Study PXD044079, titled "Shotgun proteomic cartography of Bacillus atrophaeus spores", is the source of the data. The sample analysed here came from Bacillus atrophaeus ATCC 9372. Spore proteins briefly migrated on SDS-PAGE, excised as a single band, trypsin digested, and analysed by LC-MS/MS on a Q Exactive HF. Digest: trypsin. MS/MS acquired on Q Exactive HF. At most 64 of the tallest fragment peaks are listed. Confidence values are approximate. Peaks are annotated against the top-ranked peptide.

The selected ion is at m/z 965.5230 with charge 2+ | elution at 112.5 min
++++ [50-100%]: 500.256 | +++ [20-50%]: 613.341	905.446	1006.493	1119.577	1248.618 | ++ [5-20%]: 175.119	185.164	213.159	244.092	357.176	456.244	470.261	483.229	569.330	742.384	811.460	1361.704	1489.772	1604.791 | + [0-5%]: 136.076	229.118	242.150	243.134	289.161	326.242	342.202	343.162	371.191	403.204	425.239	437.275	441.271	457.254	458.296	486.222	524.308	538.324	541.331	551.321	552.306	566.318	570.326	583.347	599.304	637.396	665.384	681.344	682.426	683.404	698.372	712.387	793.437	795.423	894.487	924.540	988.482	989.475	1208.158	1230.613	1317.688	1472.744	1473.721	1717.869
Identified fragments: 136.076 is imm. Y, 175.119 is y1, 185.164 is a2, 213.159 is b2, 229.118 is int LD, 242.150 is int QL, 243.134 is int LE, 244.092 is int DQ, 289.161 is y2, 326.242 is b3, 342.202 is int LLD, 357.176 is int LDQ, 371.191 is int QLE, 403.204 is y3, 441.271 is b4, 470.261 is int LLDQ, 483.229 is y4-NH3, 486.222 is int DQLE, 500.256 is y4, 541.331 is a5, 551.321 is b5-H2O, 552.306 is b5-NH3, 569.330 is b5, 613.341 is y5, 665.384 is b6-NH3, 742.384 is y6, 793.437 is b7-H2O, 811.460 is b7, 905.446 is y7, 924.540 is b8, 988.482 is y8-H2O, 989.475 is y8-NH3, 1006.493 is y8, 1119.577 is y9, 1230.613 is y10-H2O, 1248.618 is y10, 1317.688 is b11, 1361.704 is y11, 1472.744 is y12-NH3, 1489.772 is y12, 1604.791 is y13, 1717.869 is y14
ID: VLLDQLELTYEIPNNR
Assignment confidence: 0.90
Chemical formula: C86H140N22O28
Error: +5.5 ppm
Intensity explained: 88%
Order not shown by the fragments: V1-L2